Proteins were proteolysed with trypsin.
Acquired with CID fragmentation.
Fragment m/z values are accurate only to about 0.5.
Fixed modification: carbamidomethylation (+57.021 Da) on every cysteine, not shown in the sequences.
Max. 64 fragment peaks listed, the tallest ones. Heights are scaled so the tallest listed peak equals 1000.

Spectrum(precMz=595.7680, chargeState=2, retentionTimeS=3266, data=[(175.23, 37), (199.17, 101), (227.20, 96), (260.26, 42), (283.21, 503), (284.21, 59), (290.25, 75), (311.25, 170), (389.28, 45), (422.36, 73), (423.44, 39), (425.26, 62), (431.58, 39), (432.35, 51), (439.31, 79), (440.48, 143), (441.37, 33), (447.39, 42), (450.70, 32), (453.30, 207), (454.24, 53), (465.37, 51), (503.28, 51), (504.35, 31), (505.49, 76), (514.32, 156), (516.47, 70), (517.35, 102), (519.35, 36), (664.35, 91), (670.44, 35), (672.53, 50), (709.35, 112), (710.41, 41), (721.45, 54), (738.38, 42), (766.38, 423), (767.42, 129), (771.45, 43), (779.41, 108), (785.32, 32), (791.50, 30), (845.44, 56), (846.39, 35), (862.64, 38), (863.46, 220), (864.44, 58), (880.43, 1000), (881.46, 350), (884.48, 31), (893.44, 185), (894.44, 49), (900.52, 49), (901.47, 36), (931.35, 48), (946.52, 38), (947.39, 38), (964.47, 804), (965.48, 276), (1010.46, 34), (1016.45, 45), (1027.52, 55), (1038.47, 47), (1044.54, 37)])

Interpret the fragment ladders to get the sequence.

The precursor at m/z 595.7680, charge 2+, has a neutral mass of 1189.521 Da.

Stepping through the y ions from the C-terminus, beginning from water plus a proton (19.018):
y1 175.23: +156.21 = R
y2 290.25: +115.02 = D
y3 453.30: +163.05 = Y
y5 709.35: +256.05 = possibly K/Q + K/Q
y6 766.38: +57.03 = G
y7 880.43: +114.05 = N
y8 1027.52: +147.09 = F
What is left from the last y ion to MH+: 163.01 = Y

b series (read from the N-terminus; start 1.007, a proton):
b2 311.25: +310.24 = maybe F + Y, or M(+15.99) + Y; order not shown
b3 425.26: +114.01 = N
b? 738.38: +313.12 = an unassigned stretch
b? 901.47: +163.09 = Y
b? 1016.45: +114.98 = D
Difference between MH+ less water and the last b ion: 156.07 = R

So far the sequence reads YFNG[256.05]YDR, with masses in place of the unread parts.

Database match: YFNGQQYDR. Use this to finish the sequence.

The gap of 256.05 is QQ, calculated 256.117.
Total: 1189.515 Da calculated, 1189.521 Da from the precursor.

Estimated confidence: very likely
Labelled peaks:
mz,ion
175.23,y_1
290.25,y_2
453.30,y_3
709.35,y_5
766.38,y_6
880.43,y_7
1027.52,y_8
514.32,y_8++
311.25,b_2
425.26,b_3
738.38,b_6
901.47,b_7
1016.45,b_8
863.46,y_7-NH3
1010.46,y_8-NH3
721.45,b_6-NH3
884.48,b_7-NH3
283.21,a_2
767.42,y_6 M+1
864.44,y_7-NH3 M+1
881.46,y_7 M+1